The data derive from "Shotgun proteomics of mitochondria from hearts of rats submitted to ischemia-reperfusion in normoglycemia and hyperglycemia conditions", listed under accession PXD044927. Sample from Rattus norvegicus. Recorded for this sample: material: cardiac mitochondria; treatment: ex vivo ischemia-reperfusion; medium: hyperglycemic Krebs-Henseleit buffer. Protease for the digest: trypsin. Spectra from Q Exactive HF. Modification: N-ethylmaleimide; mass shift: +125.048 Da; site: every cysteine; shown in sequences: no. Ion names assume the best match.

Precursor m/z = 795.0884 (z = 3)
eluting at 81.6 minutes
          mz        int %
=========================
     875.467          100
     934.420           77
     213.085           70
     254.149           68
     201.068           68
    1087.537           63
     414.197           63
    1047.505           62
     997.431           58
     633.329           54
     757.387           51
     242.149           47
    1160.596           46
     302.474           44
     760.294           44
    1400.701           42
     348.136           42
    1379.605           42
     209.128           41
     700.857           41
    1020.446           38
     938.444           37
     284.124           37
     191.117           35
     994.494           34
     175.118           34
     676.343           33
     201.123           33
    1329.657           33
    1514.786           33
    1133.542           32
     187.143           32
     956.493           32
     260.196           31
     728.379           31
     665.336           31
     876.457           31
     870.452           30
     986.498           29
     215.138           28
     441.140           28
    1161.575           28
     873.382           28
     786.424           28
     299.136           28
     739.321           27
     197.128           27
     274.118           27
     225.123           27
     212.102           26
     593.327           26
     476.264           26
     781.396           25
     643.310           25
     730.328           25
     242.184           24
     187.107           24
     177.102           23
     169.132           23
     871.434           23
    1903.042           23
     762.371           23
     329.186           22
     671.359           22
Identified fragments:
414.197	y_4
757.387	y_7 +SKQ
870.452	y_8 +L
633.329	b_5
875.467	b_7 +IE
1087.537	b_9 +PD
1329.657	b_11 +IE
665.336	b_11^2
1400.701	b_12 +A
700.857	b_12^2
212.102	y_2-18
213.085	y_2-17
299.136	y_3-18
First choice: FRTIDIEPDIEALLSKQPSNP, probable, 90%
Mods: none; Elemental formula: C106H171N27O35; Theoretical neutral mass: 2382.2431 Da; Error: +0.1 ppm; Share of listed intensity explained: 26%; Backbone bonds with an ion: 8 of 20; Neutral mass: 2382.243 Da; Order not shown by the fragments: F1-D5, I6-E7, P8-D9, I10-E11, S15-Q17, P18-P21